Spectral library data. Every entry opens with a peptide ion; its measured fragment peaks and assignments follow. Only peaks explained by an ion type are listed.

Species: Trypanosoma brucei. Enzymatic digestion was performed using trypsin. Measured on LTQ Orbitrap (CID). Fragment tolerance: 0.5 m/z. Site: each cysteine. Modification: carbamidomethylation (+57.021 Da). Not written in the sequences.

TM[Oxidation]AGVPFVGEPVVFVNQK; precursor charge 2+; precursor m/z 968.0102
359.14 (0.02)(b(4)-H2O)  389.32 (0.03)(y(3))  448.15 (0.03)(a(5))  458.12 (0.08)(b(5)-H2O)
476.24 (0.13)(b(5))  635.41 (0.07)(y(5))  636.61 (0.01)(y(5) M+1)  720.31 (0.02)(b(7))
734.52 (0.05)(y(6))  735.48 (0.03)(y(6) M+1)  779.99 (0.02)(y(14)++)  801.44 (0.06)(b(8)-H2O)
819.45 (0.09)(b(8))  820.62 (0.03)(b(8) M+1)  876.41 (0.02)(b(9))  930.55 (0.15)(y(8))
931.62 (0.04)(y(8) M+1)  1005.41 (0.04)(b(10))  1059.44 (0.03)(y(9))  1099.47 (0.02)(y(10)-NH3)
1116.49 (0.21)(y(10))  1117.52 (0.10)(y(10) M+1)  1201.36 (0.03)(b(12))  1215.54 (0.05)(y(11))
1216.63 (0.04)(y(11) M+1)  1300.57 (0.05)(b(13))  1459.72 (1.00)(y(13))  1460.72 (0.56)(y(13) M+1)
1546.59 (0.02)(b(15))  1547.69 (0.03)(b(15) M+1)
Reliability: 99%